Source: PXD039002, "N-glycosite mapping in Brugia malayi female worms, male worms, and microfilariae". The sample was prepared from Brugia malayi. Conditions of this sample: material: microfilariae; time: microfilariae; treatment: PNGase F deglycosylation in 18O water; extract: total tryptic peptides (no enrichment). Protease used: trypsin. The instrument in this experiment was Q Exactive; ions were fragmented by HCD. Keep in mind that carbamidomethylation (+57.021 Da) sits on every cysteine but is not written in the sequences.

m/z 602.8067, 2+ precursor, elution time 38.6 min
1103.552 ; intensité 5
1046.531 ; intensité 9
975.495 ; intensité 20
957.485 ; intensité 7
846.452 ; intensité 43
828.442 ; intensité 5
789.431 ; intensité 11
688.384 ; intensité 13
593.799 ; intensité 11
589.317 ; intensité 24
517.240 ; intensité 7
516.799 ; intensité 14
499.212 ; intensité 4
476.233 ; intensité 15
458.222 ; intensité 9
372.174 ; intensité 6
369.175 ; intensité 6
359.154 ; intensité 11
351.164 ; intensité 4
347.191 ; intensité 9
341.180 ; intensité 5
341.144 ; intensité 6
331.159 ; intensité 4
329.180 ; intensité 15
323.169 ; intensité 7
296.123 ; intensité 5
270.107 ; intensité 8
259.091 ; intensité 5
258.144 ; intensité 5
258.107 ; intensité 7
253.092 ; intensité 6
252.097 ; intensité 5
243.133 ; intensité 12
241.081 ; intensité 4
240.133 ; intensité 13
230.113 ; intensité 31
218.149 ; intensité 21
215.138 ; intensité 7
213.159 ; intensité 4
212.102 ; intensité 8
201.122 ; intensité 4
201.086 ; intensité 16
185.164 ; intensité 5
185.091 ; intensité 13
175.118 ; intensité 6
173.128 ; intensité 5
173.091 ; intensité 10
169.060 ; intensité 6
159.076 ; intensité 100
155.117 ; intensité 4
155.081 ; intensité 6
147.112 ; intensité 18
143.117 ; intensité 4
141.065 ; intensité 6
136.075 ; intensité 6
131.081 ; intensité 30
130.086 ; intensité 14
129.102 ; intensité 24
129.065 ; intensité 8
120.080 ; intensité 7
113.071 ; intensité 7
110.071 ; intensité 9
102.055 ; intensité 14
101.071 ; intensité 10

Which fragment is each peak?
{"147.112": "y1+", "218.149": "y2+", "347.191": "y3+", "476.233": "y4+", "589.317": "y5+", "688.384": "y6+", "789.431": "y7+", "846.452": "y8+", "975.495": "y9+", "1046.531": "y10+", "1103.552": "y11+", "159.076": "b2+", "230.113": "b3+", "359.154": "b4+", "129.102": "y1-H2O+", "130.086": "y1-NH3+", "201.122": "y2-NH3+", "329.180": "y3-H2O+", "458.222": "y4-H2O+", "828.442": "y8-H2O+", "957.485": "y9-H2O+", "141.065": "b2-H2O+", "212.102": "b3-H2O+", "341.144": "b4-H2O+", "499.212": "b6-H2O+", "131.081": "a2+", "331.159": "a4+", "593.799": "precursor-H2O++", "101.071": "GA-CO internal", "129.065": "GA internal", "173.091": "AE-CO internal", "185.164": "VL-CO internal", "201.086": "AE internal", "213.159": "VL internal", "215.138": "LE-CO internal", "240.133": "GTV-H2O internal", "241.081": "EE-H2O internal", "243.133": "LE internal", "258.107": "GAE internal", "258.144": "GTV internal", "259.091": "EE internal", "372.174": "LEE internal", "102.055": "imm. E"}

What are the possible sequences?
TGAEGTVLEEAK
Estimated probability: 0.99

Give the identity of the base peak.
mz=159.076; ion=b2+; description=the first 2 residues (TG), charge 1+

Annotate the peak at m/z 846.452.
m/z 846.452 is assigned as y8+, that is, the last 8 residues (GTVLEEAK), charge 1+.

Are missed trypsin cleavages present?
Zero missed sites.